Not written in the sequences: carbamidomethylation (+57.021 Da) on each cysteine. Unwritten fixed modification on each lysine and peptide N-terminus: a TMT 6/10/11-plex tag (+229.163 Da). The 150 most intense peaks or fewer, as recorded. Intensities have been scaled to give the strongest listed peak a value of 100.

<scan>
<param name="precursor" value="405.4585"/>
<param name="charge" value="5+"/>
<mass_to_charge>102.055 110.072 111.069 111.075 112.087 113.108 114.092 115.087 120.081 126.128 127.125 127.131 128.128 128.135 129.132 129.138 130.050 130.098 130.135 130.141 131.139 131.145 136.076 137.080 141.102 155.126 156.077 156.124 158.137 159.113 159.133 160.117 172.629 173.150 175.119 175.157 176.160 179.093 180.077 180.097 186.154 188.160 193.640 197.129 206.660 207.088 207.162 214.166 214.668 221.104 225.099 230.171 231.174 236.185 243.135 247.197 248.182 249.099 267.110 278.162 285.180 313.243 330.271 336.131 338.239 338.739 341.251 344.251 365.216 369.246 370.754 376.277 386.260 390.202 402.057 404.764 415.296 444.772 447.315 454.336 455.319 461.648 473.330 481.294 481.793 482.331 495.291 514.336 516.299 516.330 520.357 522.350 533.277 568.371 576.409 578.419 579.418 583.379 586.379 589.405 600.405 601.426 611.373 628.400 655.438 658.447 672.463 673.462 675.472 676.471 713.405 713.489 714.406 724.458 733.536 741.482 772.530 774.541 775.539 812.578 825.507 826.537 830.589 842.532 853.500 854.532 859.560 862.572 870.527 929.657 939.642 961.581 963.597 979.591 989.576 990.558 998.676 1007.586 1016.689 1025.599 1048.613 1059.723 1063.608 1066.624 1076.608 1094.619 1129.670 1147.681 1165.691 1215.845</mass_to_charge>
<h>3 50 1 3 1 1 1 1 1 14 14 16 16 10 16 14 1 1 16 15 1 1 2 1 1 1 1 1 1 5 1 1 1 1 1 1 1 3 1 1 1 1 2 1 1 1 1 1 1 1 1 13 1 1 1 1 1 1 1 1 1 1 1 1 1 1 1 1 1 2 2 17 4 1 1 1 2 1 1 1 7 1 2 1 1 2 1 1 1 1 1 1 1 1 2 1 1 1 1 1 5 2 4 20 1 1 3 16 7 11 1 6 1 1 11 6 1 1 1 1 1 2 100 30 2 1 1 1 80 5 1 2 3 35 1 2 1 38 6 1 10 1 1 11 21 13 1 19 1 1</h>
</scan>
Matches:
1. RLEIEHSVPKK [near certain, 99%]
Modified residues: only the fixed ones | Calculated mass: 2022.2558 Da | Error: +0.1 ppm | Matched intensity: 81% | Backbone bonds with an ion: 9 of 10 | Source protein: Insulin-like growth factor 2 mRNA-binding protein 1 (IGF2BP1, Q9NZI8) | Order taken from the database: L2-E3
Matched peaks:
y1: 376.28
y2: 733.54
y3: 830.59
y4: 929.66
y5: 1016.69
b1^2+: 193.64
b3: 628.40
b4: 741.48
b5: 870.53
b6: 1007.59
b7: 1094.62
y3-H2O: 812.58
y5-H2O: 998.68
y6-H2O^2+: 568.37
b2-NH3: 482.33
b3-NH3: 611.37
b4-NH3: 724.46
b5-NH3: 853.50
b6-H2O: 989.58
b6-NH3: 990.56
b6-H2O^2+: 495.29
b7-H2O: 1076.61
a3: 600.41
a4: 713.49
a5: 842.53
a6: 979.59
a7: 1066.62
parent-NH3^5+: 402.06
int VP: 197.13
int HS-H2O: 207.09
int HS: 225.10
int LE: 243.14
int EH-H2O: 249.10
int EH: 267.11
int PK: 455.32
imm E: 102.06
imm H: 110.07
imm R-NH3: 112.09
tag ion: 230.17
tag reporter: 126.13
tag reporter: 127.13
tag reporter: 127.13
tag reporter: 128.13
tag reporter: 128.14
tag reporter: 129.13
tag reporter: 129.14
tag reporter: 130.14
tag reporter: 130.14
tag reporter: 131.14
tag reporter: 131.15
imm H M+1: 111.08
tag ion M+1: 231.17

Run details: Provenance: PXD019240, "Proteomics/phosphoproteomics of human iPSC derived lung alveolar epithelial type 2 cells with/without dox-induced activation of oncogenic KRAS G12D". The biological source of the sample is Homo sapiens. Peptides were generated by digestion with trypsin. Data acquired on Q Exactive HF-X. The peak lists were processed by MaxQuant, which moves fragments of known charge to their 1+ m/z.